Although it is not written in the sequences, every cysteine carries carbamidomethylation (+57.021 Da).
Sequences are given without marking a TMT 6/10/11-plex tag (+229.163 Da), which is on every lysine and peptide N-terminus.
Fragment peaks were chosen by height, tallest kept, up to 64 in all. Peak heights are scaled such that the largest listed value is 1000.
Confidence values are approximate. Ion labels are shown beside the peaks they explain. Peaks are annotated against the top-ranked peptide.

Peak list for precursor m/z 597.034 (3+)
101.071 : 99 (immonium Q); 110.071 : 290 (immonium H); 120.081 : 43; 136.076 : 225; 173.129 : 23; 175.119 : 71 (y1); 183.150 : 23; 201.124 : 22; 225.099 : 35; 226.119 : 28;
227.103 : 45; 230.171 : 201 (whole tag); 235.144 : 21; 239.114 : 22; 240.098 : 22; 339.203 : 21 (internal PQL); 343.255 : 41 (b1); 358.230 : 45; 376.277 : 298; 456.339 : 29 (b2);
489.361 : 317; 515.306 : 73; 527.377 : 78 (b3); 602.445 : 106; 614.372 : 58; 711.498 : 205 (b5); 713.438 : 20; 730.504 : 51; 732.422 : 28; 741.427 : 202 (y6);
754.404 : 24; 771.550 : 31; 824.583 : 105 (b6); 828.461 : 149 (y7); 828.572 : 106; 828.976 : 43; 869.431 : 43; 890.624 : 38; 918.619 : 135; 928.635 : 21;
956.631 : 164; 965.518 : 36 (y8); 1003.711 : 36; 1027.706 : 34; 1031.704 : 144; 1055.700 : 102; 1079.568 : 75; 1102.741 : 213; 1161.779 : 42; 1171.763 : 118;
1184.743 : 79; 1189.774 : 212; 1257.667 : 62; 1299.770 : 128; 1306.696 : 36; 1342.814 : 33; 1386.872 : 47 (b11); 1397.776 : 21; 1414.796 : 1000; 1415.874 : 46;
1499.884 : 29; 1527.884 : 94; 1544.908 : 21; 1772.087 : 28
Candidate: LLAALLHSPQLVER
How sure: 0.99
Matched intensity: 25% | Cleavages seen: 9 of 13 | Protein match: Protein NCBP2AS2 (NCBP2AS2, Q69YL0) | Protein's organism: Homo sapiens | Neutral mass: 1788.080 Da | Residues whose order the peaks leave open: A4-L5, P9-L11, V12-E13

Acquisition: This one is from Homo sapiens. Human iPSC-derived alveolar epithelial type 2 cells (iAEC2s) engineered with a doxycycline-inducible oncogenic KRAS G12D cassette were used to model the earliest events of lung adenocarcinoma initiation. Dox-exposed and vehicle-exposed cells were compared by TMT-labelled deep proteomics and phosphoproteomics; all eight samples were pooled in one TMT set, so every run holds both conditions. Peptides were generated by digestion with trypsin. The peptides were measured on Q Exactive HF-X. The peak lists were processed by MaxQuant, which moves fragments of known charge to their 1+ m/z.